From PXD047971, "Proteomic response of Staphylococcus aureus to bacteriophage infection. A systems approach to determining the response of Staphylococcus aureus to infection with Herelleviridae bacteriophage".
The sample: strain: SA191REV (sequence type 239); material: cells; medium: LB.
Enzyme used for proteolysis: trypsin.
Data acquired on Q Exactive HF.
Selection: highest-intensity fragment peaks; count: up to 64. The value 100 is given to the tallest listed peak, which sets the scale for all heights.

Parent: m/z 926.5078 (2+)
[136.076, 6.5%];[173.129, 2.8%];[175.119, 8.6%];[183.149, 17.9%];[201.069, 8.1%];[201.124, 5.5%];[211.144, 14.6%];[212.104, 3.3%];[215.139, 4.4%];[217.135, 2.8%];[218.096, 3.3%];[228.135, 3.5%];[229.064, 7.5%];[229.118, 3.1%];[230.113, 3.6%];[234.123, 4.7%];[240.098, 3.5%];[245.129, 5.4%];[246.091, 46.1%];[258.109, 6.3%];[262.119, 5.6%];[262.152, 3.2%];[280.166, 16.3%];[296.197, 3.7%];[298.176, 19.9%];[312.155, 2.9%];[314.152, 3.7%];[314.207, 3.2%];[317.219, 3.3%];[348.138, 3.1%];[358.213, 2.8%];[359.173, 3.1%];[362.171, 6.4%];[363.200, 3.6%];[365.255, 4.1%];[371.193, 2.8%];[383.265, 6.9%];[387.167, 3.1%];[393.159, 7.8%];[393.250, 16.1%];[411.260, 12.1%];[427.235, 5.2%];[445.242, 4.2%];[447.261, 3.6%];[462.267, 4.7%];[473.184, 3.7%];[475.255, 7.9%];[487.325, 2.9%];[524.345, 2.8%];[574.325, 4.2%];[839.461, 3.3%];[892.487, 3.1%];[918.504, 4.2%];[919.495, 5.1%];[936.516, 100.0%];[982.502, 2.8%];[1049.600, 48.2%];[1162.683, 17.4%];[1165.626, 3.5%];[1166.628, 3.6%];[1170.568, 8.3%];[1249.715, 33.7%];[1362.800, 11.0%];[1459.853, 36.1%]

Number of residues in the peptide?
A total of 16 residues.

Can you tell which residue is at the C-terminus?
Arginine, symbol R.

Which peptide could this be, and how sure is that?
1. MNFPLSIIPTYIVTSR, probability 0.99

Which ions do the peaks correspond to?
136.076 -> immonium Y; 173.129 -> internal LS-CO; 175.119 -> y1; 183.149 -> internal PL-CO; 201.124 -> internal LS; 211.144 -> internal PL; 217.135 -> internal FP-CO; 218.096 -> a2; 229.064 -> b2-NH3; 234.123 -> internal NF-CO; 245.129 -> internal FP; 246.091 -> b2; 262.119 -> internal NF; 262.152 -> y2; 280.166 -> internal PLS-H2O; 296.197 -> internal LSI-H2O; 298.176 -> internal PLS; 314.207 -> internal LSI; 358.213 -> internal FPL; 359.173 -> internal NFP; 362.171 -> internal PTY; 363.200 -> y3; 393.159 -> b3; 411.260 -> internal PLSI; 445.242 -> y4-NH3; 462.267 -> y4; 473.184 -> b4-NH3; 475.255 -> internal IPTY; 524.345 -> internal PLSII; 574.325 -> internal PTYIV; 839.461 -> y7; 918.504 -> y8-H2O; 919.495 -> y8-NH3; 936.516 -> y8; 1049.600 -> y9; 1162.683 -> y10; 1249.715 -> y11; 1362.800 -> y12; 1459.853 -> y13

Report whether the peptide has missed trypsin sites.
It has none.

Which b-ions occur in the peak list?
b2 and b3.